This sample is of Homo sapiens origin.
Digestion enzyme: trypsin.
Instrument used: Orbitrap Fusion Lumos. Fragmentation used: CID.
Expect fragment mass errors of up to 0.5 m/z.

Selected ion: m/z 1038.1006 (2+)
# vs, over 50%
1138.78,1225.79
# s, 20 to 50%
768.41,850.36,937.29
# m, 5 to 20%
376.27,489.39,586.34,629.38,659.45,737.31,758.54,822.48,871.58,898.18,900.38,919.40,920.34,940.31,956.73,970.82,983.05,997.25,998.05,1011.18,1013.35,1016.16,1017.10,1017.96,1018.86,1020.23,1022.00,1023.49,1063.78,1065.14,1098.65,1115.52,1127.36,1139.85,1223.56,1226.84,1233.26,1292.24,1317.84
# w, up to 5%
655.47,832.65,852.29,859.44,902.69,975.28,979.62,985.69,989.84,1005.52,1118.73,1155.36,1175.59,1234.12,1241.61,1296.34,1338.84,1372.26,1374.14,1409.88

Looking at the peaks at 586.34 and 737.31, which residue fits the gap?
The two peaks differ by 150.97; this matches cysteine (C) with trioxidation, residue mass 150.99.

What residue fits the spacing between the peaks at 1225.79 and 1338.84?
Subtraction gives 113.05, which matches the residue mass of leucine or isoleucine (L/I) (113.08).

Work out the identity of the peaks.
y1 = 376.27; y2 = 489.39; y4 = 659.45; y5 = 758.54; y6 = 871.58; y7 = 970.82; y9 = 1138.78; y10 = 1225.79; y11 = 1338.84; b4 = 586.34; b5 = 737.31; b6 = 850.36; b7 = 937.29; b7-H2O = 919.40; y9 13C = 1139.85; y10 13C = 1226.84

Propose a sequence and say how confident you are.
[+229.1629]-NAGNC[+47.9847]LSPAVIVGLLK[+229.1629] (confidence 90%)

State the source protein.
D-3-phosphoglycerate dehydrogenase (PHGDH, O43175), residues 365 to 380.

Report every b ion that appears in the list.
b4, b5, b6 and b7.